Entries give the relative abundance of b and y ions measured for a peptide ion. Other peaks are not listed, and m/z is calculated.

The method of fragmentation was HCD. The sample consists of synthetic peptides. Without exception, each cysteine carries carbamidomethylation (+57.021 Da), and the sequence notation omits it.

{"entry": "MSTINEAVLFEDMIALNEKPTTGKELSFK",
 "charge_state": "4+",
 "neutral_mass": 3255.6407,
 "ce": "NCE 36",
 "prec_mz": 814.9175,
 "msms": [[147.1128, 23, "y_1+"], [219.0798, 24, "b_2+"], [294.1812, 20, "y_2+"], [320.1275, 13, "b_3+"], [381.2133, 26, "y_3+"], [433.2115, 5, "b_4+"], [494.2973, 11, "y_4+"], [554.3058, 6, "y_10++"], [623.3399, 11, "y_5+"], [676.2971, 7, "b_6+"], [739.8961, 9, "y_13++"], [747.3342, 8, "b_7+"], [751.4349, 11, "y_6+"], [796.4381, 17, "y_14++"], [808.4564, 12, "y_7+"], [831.9567, 23, "y_15++"], [846.4026, 12, "b_8+"], [888.4987, 14, "y_16++"], [909.5040, 12, "y_8+"], [954.0190, 6, "y_17++"], [959.4855, 5, "b_26+++"], [959.4866, 5, "b_9+"], [1010.5517, 8, "y_9+"], [1011.5325, 18, "y_18++"], [1076.0537, 10, "y_19++"], [1107.6045, 100, "y_10+"], [1149.5879, 7, "y_20++"], [1206.1300, 9, "y_21++"], [1235.6995, 16, "y_11+"], [1364.7421, 11, "y_12+"], [1478.7849, 10, "y_13+"], [1591.8690, 7, "y_14+"], [1662.9061, 8, "y_15+"]]}

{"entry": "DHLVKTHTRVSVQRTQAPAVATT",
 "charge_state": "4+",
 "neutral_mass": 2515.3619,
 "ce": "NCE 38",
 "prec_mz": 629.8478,
 "msms": [[120.0655, 39, "y_1+"], [221.1132, 24, "y_2+"], [253.0931, 100, "b_2+"], [366.1772, 45, "b_3+"], [465.2456, 6, "b_4+"], [630.3457, 30, "y_7+"], [653.3608, 6, "b_17+++"], [685.7117, 5, "b_18+++"], [694.3882, 4, "b_6+"], [709.3907, 33, "b_19+++"], [742.4136, 12, "b_20+++"], [766.0926, 5, "b_21+++"], [979.5376, 4, "b_17++"], [1063.5825, 15, "b_19++"]]}

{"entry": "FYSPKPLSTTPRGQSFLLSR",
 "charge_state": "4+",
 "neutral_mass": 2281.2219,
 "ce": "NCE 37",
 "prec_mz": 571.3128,
 "msms": [[175.1190, 8, "y_1+"], [262.1510, 3, "y_2+"], [311.1390, 6, "b_2+"], [375.2350, 6, "y_3+"], [398.1711, 1, "b_3+"], [488.3191, 6, "y_4+"], [553.9774, 2, "y_15+++"], [580.8304, 15, "y_10++"], [596.6757, 4, "y_16+++"], [631.3542, 5, "y_11++"], [635.3875, 1, "y_5+"], [658.0374, 4, "y_18+++"], [681.8781, 7, "y_12++"], [703.3774, 2, "b_19+++"], [716.8828, 2, "b_13++"], [722.4196, 2, "y_6+"], [725.3940, 20, "y_13++"], [781.9361, 10, "y_14++"], [824.4281, 1, "b_15++"], [830.4625, 100, "y_15++"], [894.5099, 9, "y_16++"], [907.4996, 2, "y_8+"], [943.0363, 4, "y_17++"], [1432.7583, 1, "b_13+"]]}

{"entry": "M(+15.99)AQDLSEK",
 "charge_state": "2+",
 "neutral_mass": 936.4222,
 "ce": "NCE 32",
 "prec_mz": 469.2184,
 "msms": [[147.1128, 100, "y_1+"], [219.0798, 56, "b_2+"], [276.1554, 36, "y_2+"], [363.1874, 91, "y_3+"], [476.2715, 69, "y_4+"], [591.2985, 99, "y_5+"], [662.2814, 24, "b_6+"], [719.3570, 59, "y_6+"], [790.3941, 36, "y_7+"]]}